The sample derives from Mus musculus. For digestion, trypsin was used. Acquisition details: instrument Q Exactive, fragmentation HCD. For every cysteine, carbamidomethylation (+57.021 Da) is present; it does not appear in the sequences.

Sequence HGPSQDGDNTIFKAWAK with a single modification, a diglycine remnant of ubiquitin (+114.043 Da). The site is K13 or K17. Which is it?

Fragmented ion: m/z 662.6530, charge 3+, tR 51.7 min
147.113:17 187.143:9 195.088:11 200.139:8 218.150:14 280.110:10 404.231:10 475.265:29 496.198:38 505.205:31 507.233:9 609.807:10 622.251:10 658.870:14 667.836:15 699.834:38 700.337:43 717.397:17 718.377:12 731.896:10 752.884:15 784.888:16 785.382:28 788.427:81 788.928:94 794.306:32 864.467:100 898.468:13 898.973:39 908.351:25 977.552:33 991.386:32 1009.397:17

The modified site is K13, giving HGPSQDGDNTIFK(+114.04)AWAK. The site that agrees with y1 at 147.113, y2 at 218.150 and y4 at 475.265 is K13 and not K17.

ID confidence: 0.99
Ion assignments:
- y1, 147.113
- b2, 195.088
- y2-H2O, 200.139
- y2, 218.150
- y3, 404.231
- y4, 475.265
- b10-H2O++, 496.198
- b10++, 505.205
- b5, 507.233
- b6, 622.251
- y5, 717.397
- b8, 794.306
- y6, 864.467
- b9, 908.351
- y7, 977.552
- b10-H2O, 991.386
- b10, 1009.397